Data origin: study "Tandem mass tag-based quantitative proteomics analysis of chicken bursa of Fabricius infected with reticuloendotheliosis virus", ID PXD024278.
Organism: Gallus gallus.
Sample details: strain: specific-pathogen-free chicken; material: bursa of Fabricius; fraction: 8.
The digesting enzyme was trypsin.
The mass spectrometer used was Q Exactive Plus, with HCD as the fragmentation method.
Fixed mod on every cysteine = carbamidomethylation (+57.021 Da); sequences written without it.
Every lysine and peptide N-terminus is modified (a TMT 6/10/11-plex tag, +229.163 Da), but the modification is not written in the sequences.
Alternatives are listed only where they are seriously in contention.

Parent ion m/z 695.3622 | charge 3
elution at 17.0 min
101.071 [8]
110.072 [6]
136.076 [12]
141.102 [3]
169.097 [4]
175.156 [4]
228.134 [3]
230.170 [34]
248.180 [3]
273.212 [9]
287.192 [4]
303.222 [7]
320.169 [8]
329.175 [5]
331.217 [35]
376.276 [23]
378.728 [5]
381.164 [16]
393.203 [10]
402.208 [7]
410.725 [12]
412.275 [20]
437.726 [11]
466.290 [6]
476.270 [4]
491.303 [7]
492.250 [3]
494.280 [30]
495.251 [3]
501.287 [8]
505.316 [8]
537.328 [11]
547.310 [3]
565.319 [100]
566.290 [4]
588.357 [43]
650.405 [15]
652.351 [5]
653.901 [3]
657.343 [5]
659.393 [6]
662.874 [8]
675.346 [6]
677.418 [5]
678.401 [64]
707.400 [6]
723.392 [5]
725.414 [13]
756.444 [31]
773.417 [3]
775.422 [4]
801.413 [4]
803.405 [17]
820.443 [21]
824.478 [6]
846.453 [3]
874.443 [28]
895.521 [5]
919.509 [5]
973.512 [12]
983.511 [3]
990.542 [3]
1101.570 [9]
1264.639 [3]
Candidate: GVDSSQAVQYPAM[Oxidation]EK (99%)
Molecular formula: C84[13C]8H148N20[15N]2O30S | Monoisotopic mass: 2083.0662 Da | Precursor mass error: -0.7 ppm | Matched intensity: 42% | Protein's organism: Gallus gallus | Neutral mass: 2083.065 Da | Order taken from the database: V2-D3
Ions assigned:
101.071 [8] <Q immonium>
110.072 [6] <unassigned>
136.076 [12] <Y immonium>
141.102 [3] <unassigned>
169.097 [4] <unassigned>
175.156 [4] <unassigned>
228.134 [3] <unassigned>
230.170 [34] <intact tag>
248.180 [3] <unassigned>
273.212 [9] <unassigned>
287.192 [4] <b1+>
303.222 [7] <unassigned>
320.169 [8] <unassigned>
329.175 [5] <unassigned>
331.217 [35] <unassigned>
376.276 [23] <y1+>
378.728 [5] <y5-CH4SO++>
381.164 [16] <unassigned>
393.203 [10] <unassigned>
402.208 [7] <y5-NH3++>
410.725 [12] <y5++>
412.275 [20] <unassigned>
437.726 [11] <unassigned>
466.290 [6] <unassigned>
476.270 [4] <unassigned>
491.303 [7] <unassigned>
492.250 [3] <y6++>
494.280 [30] <unassigned>
495.251 [3] <unassigned>
501.287 [8] <b3+>
505.316 [8] <y2+>
537.328 [11] <unassigned>
547.310 [3] <unassigned>
565.319 [100] <unassigned>
566.290 [4] <unassigned>
588.357 [43] <y3-CH4SO+>
650.405 [15] <unassigned>
652.351 [5] <y3+>
653.901 [3] <unassigned>
657.343 [5] <b5-H2O+>
659.393 [6] <y4-CH4SO+>
662.874 [8] <unassigned>
675.346 [6] <b5+>
677.418 [5] <unassigned>
678.401 [64] <unassigned>
707.400 [6] <unassigned>
723.392 [5] <y4+>
725.414 [13] <unassigned>
756.444 [31] <y5-CH4SO+>
773.417 [3] <unassigned>
775.422 [4] <unassigned>
801.413 [4] <unassigned>
803.405 [17] <b6+>
820.443 [21] <y5+>
824.478 [6] <unassigned>
846.453 [3] <a7+>
874.443 [28] <b7+>
895.521 [5] <unassigned>
919.509 [5] <y6-CH4SO+>
973.512 [12] <b8+>
983.511 [3] <y6+>
990.542 [3] <unassigned>
1101.570 [9] <b9+>
1264.639 [3] <b10+>